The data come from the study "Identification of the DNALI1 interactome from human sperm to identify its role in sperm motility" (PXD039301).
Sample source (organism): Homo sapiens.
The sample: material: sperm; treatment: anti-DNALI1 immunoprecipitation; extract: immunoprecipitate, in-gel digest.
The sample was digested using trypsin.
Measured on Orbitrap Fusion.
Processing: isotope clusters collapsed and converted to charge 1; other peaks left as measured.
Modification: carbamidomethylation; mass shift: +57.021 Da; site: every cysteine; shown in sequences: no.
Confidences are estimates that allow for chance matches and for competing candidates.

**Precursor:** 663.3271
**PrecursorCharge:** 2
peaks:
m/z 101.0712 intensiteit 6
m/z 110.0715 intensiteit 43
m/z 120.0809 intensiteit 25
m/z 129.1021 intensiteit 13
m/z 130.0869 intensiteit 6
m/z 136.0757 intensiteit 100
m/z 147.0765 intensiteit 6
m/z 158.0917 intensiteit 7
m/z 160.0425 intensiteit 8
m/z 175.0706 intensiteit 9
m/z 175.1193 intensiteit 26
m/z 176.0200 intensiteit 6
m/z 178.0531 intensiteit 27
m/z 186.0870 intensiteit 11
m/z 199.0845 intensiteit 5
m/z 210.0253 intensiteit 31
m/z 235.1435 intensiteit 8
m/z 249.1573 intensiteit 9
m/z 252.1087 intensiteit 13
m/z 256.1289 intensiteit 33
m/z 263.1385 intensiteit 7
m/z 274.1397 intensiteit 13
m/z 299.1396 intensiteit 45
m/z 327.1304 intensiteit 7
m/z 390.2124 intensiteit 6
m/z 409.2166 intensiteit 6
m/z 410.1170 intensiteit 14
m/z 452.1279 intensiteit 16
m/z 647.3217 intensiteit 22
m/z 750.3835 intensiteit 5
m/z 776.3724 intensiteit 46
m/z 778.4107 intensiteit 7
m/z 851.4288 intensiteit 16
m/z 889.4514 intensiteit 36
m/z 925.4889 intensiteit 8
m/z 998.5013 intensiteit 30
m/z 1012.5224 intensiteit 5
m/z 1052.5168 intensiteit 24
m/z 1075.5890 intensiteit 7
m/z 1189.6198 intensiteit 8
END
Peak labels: 175.1193 = y1 +R, 647.3217 = y5, 776.3724 = y6 +Q[Deamidated], 889.4514 = y7 +L, 1052.5168 = y8 +Y, 175.0706 = b2 +SS, 274.1397 = b3 +V, 158.0917 = y1-NH3, 256.1289 = b3-H2O, 147.0765 = a2, 235.1435 = internal-VY-CO, 263.1385 = internal-VY, 136.0757 = Y immonium
Proposed peptides: {"SSVYLQ[Deamidated]MNNLR": 0.95}
Share of listed intensity explained: 47%
Bond coverage: 6 of 10
Stretches of unproven order: M7-L10